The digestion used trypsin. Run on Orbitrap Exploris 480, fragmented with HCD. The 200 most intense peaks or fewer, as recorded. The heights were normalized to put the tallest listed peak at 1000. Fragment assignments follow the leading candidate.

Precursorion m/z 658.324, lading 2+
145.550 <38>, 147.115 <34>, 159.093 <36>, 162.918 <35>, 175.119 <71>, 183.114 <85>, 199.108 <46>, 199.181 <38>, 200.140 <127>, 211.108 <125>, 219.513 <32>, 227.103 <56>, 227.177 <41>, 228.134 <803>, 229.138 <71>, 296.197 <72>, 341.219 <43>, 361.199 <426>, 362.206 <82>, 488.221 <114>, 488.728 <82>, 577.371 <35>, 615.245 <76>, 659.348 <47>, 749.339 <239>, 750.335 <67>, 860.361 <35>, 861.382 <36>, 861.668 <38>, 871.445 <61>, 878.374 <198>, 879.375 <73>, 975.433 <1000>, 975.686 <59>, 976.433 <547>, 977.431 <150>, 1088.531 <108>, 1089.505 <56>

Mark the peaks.
159.093 = imm(W) | 175.119 = y1 | 199.108 = int(PE-CO) | 200.140 = a2 | 211.108 = b2-NH3 | 227.103 = int(PE) | 228.134 = b2 | 229.138 = b2 iso1 | 341.219 = b3 | 361.199 = y2 | 362.206 = y2 iso1 | 488.221 = y7^2 | 615.245 = int(PESWD) | 749.339 = y5 | 878.374 = y6 | 879.375 = y6 iso1 | 975.433 = y7 | 976.433 = y7 iso1 | 977.431 = y7 iso2

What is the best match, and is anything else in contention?
LNLPESWDWR, firm

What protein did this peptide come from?
Dipeptidyl peptidase 1 (Ctsc, P97821), residues 228 to 237.